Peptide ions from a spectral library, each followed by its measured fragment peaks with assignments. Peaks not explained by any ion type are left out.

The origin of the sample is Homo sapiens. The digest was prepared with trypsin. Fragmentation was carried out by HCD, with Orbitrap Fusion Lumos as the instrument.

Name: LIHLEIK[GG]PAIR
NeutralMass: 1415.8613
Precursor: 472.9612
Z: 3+
ions:
- [141.10, 16, "int(PA-28)"]
- [169.10, 5, "int(PA)"]
- [175.12, 12, "y1"]
- [199.18, 10, "a2"]
- [228.65, 16, "y4^2"]
- [251.15, 13, "int(IH)"]
- [288.20, 6, "y2"]
- [342.21, 3, "y3-17"]
- [359.24, 7, "y3"]
- [364.23, 15, "b3"]
- [380.19, 4, "int(HLE)"]
- [449.32, 4, "a4"]
- [456.29, 100, "y4"]
- [477.32, 9, "b4"]
- [493.27, 6, "int(IHLE)"]
- [606.36, 29, "b5"]
- [719.45, 20, "b6"]
- [940.56, 6, "y7"]
Posterior probability: 0.99

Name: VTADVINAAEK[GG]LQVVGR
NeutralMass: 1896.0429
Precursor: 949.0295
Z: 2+
ions:
- [232.14, 42, "y2"]
- [331.21, 34, "y3"]
- [387.19, 44, "b4"]
- [430.28, 28, "y4"]
- [486.26, 42, "b5"]
- [671.42, 27, "y6"]
- [1042.59, 41, "y8"]
- [1113.63, 83, "y9"]
- [1184.66, 46, "y10"]
- [1298.71, 100, "y11"]
- [1394.78, 33, "y12-17"]
- [1411.80, 65, "y12"]
Posterior probability: 0.99

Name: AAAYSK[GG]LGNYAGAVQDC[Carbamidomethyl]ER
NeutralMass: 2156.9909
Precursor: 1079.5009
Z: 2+
ions:
- [443.26, 6, "int(SK[GG]L)"]
- [464.20, 16, "y3"]
- [575.75, 6, "y10-18^2"]
- [579.22, 7, "y4"]
- [706.35, 11, "b6"]
- [707.28, 21, "y5"]
- [806.34, 12, "y6"]
- [819.44, 12, "b7"]
- [882.91, 7, "y15-17^2"]
- [891.41, 8, "y15^2"]
- [934.41, 42, "y8"]
- [1005.44, 43, "y9"]
- [1153.57, 6, "b10"]
- [1168.50, 24, "y10"]
- [1282.53, 15, "y11"]
- [1339.57, 100, "y12"]
- [1452.66, 52, "y13"]
- [1694.80, 9, "b16"]
- [1781.79, 6, "y15"]
Posterior probability: 0.99